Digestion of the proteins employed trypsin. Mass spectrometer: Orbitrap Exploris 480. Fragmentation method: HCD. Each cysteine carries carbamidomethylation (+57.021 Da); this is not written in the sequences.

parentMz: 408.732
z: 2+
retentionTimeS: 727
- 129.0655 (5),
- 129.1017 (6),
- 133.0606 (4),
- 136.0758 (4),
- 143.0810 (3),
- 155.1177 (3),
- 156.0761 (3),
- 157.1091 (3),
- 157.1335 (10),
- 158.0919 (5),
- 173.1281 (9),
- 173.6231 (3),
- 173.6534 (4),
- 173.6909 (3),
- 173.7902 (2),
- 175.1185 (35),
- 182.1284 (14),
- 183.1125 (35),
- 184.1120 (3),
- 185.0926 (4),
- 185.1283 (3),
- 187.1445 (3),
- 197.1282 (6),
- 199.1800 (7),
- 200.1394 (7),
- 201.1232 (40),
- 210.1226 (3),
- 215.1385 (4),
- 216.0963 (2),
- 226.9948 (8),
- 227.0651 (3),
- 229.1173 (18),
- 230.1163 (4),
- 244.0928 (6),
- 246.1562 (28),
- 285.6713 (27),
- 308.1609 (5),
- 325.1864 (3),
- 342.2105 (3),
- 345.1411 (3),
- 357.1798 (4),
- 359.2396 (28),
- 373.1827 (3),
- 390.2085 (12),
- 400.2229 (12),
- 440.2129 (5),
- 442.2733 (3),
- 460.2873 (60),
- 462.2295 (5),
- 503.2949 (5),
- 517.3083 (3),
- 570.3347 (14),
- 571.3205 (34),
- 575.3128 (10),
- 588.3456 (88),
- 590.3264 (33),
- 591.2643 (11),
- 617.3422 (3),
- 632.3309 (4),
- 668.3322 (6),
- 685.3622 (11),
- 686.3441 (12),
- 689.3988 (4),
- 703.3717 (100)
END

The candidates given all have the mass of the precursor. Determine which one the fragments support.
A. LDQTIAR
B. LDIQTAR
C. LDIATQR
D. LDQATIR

Result: A, LDQTIAR. Counting the matched b and y ions gives 8 for A, 5 for B, 4 for C and 6 for D.

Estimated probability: 0.99
Fragment matches:
157.11,y1-H2O
157.13,IA-CO internal
158.09,y1-NH3
175.12,y1
185.13,IA internal
187.14,TI-CO internal
197.13,TI-H2O internal
201.12,a2
215.14,TI internal
216.10,DQ-CO internal
229.12,b2
244.09,DQ internal
246.16,y2
285.67,y5-H2O^2+
342.21,y3-NH3
345.14,DQT internal
357.18,b3
359.24,y3
400.22,parent-NH3^2+
440.21,b4-H2O
442.27,y4-H2O
460.29,y4
570.33,y5-H2O
571.32,y5-NH3
588.35,y5
685.36,y6-H2O
686.34,y6-NH3
703.37,y6